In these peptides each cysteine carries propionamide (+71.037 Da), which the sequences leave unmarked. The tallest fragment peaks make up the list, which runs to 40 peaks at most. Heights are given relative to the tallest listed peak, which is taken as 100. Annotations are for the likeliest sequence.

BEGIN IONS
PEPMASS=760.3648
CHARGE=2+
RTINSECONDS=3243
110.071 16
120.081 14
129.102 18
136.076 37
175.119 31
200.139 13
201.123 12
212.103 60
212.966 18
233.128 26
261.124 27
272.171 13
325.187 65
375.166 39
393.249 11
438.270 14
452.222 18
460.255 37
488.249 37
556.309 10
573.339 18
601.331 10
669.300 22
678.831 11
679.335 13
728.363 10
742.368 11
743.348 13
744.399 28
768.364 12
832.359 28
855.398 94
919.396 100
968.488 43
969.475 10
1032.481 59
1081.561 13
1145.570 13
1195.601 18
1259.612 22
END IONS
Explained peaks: 175.12 y1 | 272.17 y2 | 669.30 y5 | 832.36 y6 | 919.40 y7 | 1032.48 y8 | 1145.57 y9 | 1259.61 y10 | 678.83 y11²⁺ | 261.12 b2 | 375.17 b3 | 488.25 b4 | 601.33 b5 | 768.36 y6-CH4SO | 855.40 y7-CH4SO | 968.49 y8-CH4SO | 1081.56 y9-CH4SO | 1195.60 y10-CH4SO | 233.13 a2 | 460.26 a4 | 573.34 a5 | 728.36 prec-CH4SO²⁺ | 201.12 int(IS) | 212.10 int(PN) | 325.19 int(PNL) | 438.27 int(PNLI) | 136.08 imm Y | 679.34 y11²⁺ 13C
Best hit: YPNLISYSYM[Oxidation]PR
Match confidence: 0.99
Elemental formula: C70H102N16O20S; Monoisotopic mass: 1518.7177 Da; Cleavages seen: 9 of 11; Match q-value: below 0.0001; Organism: Bos taurus

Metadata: Species: Bos taurus. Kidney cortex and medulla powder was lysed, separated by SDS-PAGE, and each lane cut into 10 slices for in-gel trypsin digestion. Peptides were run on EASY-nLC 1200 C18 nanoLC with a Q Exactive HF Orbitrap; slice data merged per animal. The sample: strain: German Holstein; material: kidney cortex and medulla; medium: total mixed ration, 15% crude protein. Proteolysis: trypsin. Data acquired on Q Exactive HF.